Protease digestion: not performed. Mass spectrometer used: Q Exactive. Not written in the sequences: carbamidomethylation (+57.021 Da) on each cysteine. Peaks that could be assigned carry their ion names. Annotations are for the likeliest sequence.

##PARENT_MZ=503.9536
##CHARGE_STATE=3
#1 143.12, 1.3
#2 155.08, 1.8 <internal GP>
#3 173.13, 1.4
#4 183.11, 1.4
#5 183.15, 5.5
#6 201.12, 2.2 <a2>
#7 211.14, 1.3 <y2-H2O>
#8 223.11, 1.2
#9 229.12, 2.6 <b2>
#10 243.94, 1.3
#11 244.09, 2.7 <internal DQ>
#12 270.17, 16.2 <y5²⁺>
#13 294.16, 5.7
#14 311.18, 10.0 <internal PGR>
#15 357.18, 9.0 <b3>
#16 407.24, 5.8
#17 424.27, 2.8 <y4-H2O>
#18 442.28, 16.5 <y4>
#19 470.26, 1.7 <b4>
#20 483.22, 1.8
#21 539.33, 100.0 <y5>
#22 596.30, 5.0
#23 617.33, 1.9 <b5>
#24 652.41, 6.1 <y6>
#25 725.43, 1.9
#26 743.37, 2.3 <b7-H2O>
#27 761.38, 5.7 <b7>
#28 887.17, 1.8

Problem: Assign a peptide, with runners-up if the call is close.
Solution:
- LDQLFSGPLPGRLP (almost certain, 99%)

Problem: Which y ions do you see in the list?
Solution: y4, y5 and y6.

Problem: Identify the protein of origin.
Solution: Tyrosine-protein kinase Mer (Mertk, Q60805, Mus musculus), residues 30 to 43.